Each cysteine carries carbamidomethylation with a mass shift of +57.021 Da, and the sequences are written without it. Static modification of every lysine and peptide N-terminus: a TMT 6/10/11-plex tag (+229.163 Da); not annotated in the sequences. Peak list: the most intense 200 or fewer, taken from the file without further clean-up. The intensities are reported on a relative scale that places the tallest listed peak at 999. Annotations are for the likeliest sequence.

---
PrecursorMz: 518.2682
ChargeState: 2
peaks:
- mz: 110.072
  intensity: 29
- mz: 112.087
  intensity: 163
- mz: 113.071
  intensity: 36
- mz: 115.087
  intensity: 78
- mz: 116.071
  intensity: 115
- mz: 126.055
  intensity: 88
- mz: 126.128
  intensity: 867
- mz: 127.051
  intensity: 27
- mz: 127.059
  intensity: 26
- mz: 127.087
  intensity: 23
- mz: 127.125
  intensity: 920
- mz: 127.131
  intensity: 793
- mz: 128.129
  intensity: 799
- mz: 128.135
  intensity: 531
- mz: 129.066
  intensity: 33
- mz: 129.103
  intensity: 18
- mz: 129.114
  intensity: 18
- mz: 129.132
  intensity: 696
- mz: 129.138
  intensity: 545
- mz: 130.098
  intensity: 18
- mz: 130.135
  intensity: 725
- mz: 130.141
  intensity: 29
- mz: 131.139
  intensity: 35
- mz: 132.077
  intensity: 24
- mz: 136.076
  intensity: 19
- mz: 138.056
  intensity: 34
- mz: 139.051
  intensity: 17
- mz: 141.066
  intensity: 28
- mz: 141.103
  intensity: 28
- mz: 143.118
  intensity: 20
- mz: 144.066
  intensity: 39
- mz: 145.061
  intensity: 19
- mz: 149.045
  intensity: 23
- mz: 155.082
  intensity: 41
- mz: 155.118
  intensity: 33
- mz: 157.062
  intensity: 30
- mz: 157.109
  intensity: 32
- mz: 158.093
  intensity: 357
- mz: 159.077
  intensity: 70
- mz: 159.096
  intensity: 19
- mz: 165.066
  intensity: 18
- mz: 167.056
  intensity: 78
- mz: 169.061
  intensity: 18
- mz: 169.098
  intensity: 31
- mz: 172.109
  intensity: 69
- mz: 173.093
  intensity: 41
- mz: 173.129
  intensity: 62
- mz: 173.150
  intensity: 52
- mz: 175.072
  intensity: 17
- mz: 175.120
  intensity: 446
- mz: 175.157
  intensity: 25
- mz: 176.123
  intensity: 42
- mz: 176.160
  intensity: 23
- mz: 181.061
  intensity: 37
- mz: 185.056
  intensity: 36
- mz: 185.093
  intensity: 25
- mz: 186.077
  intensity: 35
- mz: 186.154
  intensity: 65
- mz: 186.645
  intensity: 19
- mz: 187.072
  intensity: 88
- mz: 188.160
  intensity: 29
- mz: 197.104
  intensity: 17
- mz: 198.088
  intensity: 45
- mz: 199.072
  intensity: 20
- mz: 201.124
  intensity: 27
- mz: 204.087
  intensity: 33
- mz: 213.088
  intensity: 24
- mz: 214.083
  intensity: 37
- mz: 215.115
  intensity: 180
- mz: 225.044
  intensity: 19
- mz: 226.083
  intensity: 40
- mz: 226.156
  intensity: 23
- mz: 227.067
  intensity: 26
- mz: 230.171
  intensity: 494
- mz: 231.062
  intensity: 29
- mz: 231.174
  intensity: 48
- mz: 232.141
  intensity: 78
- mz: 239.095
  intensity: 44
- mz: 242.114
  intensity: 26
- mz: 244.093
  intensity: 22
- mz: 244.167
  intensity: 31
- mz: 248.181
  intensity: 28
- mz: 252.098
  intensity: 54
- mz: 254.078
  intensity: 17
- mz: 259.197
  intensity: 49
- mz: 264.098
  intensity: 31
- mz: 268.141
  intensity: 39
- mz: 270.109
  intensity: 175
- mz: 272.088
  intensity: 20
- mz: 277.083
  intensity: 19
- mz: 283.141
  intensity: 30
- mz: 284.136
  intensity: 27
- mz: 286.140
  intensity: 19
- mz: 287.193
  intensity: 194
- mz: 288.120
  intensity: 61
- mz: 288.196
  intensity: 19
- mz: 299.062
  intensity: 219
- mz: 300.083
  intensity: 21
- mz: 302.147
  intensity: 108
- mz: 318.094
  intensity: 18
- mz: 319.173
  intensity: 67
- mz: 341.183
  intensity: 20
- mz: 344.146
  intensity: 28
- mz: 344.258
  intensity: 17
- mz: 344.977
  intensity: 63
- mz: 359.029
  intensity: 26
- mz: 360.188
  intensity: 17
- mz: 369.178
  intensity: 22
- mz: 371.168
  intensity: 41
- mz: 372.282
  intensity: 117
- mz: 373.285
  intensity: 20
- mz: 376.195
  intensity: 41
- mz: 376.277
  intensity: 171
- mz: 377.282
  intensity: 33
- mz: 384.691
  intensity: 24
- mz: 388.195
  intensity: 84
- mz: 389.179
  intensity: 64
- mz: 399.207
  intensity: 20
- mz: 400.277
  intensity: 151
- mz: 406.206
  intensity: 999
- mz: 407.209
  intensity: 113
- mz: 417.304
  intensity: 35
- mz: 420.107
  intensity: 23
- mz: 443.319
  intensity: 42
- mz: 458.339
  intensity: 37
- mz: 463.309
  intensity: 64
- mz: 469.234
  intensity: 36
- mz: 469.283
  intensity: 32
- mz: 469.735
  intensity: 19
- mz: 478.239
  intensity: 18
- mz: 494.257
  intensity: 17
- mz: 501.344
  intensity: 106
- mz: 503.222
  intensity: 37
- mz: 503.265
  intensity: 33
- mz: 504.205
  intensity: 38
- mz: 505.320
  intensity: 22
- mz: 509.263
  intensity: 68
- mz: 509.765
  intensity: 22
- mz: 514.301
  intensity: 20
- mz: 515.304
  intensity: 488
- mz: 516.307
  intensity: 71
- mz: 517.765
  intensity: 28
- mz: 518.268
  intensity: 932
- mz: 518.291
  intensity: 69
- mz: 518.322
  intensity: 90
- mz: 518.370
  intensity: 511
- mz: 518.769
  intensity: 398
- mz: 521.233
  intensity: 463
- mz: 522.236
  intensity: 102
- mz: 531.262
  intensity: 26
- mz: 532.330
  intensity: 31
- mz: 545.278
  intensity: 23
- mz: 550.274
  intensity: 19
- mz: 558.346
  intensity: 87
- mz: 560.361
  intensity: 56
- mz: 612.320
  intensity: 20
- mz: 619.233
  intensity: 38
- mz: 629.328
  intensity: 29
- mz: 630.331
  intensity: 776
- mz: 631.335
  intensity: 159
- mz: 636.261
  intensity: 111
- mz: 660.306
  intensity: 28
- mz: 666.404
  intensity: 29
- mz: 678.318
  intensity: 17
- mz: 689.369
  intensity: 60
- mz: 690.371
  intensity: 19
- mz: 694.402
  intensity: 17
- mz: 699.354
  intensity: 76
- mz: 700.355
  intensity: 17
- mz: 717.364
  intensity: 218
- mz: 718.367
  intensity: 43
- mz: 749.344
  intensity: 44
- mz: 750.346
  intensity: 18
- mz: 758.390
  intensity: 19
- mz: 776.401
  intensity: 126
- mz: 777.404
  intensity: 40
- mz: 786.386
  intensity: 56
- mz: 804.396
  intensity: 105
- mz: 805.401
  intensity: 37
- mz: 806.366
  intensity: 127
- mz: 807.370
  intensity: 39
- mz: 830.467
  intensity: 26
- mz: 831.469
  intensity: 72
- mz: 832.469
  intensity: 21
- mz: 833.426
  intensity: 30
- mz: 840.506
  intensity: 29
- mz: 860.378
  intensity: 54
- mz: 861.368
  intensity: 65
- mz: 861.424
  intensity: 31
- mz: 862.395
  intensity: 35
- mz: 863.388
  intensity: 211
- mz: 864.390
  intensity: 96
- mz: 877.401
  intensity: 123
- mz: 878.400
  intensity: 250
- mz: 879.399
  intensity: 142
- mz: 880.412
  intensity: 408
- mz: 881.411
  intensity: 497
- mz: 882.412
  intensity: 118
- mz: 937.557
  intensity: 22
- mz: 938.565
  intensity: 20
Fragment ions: {"175.12": "y1 +R", "232.14": "y2 +G", "319.17": "y3 +S", "406.21": "y4 +S", "630.33": "b3 +DRQ(deam)", "717.36": "b4 +S", "804.40": "b5 +S", "861.42": "b6 +G", "157.11": "y1-H2O", "158.09": "y1-NH3", "215.12": "y2-NH3", "302.15": "y3-NH3", "388.20": "y4-H2O", "389.18": "y4-NH3", "612.32": "b3-H2O", "699.35": "b4-H2O", "786.39": "b5-H2O", "689.37": "a4", "776.40": "a5", "833.43": "a6", "509.26": "parent-H2O²⁺", "518.27": "parent²⁺", "112.09": "imm. R-NH3", "129.11": "imm. R", "230.17": "tag ion", "126.13": "reporter ion", "127.13": "reporter ion", "127.13": "reporter ion", "128.13": "reporter ion", "128.14": "reporter ion", "129.13": "reporter ion", "129.14": "reporter ion", "130.14": "reporter ion", "130.14": "reporter ion", "131.14": "reporter ion", "159.10": "y1-NH3 iso1", "176.12": "y1 iso1", "231.17": "tag ion iso1", "407.21": "y4 iso1", "509.77": "parent-H2O²⁺ iso1", "631.34": "b3 iso1", "690.37": "a4 iso1", "700.36": "b4-H2O iso1", "718.37": "b4 iso1", "777.40": "a5 iso1", "805.40": "b5 iso1"}
Best match: DRQ(deam)SSGR (55%); else other (45%)
Measured neutral mass: 1034.522 Da

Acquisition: The sample was obtained from Mus musculus. Islet proteins digested, TMT labeled, sequential TiO2 enrichment of phosphopeptides and formerly sialylated N-linked glycopeptides; LC-MS/MS on Orbitrap Fusion Lumos and Q Exactive HF.